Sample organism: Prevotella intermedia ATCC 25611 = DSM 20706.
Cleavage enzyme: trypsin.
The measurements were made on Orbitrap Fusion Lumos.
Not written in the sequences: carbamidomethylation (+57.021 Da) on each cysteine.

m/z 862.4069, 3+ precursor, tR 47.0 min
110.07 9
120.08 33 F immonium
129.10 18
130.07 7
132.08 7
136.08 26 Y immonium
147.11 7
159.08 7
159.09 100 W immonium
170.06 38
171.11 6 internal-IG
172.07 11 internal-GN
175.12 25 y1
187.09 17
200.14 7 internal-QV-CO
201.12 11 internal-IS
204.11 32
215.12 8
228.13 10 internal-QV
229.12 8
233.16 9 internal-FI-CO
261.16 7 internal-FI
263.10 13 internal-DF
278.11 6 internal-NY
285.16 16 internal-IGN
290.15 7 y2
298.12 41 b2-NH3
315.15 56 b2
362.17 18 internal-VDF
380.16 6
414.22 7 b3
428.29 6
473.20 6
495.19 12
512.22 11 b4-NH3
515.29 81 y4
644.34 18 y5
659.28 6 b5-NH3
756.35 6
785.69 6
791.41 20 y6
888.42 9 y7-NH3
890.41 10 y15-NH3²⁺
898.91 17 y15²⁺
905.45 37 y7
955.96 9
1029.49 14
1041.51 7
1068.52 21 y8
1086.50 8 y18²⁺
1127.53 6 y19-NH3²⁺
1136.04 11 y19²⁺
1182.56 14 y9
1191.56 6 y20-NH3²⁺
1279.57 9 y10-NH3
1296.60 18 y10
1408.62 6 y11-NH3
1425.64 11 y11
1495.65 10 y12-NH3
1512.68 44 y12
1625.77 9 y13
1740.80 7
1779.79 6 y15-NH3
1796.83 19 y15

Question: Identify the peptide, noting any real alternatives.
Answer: WQVDFIGNISENNYNFEPKDR
Match confidence: confident
Next best: none

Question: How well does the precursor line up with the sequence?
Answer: We calculate m/z 862.4067, so the error is +0.2 ppm.

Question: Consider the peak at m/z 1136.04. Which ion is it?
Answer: m/z 1136.04 is labelled y19²⁺, which refers to the last 19 residues (VDFIGNISENNYNFEPKDR), charge 2+.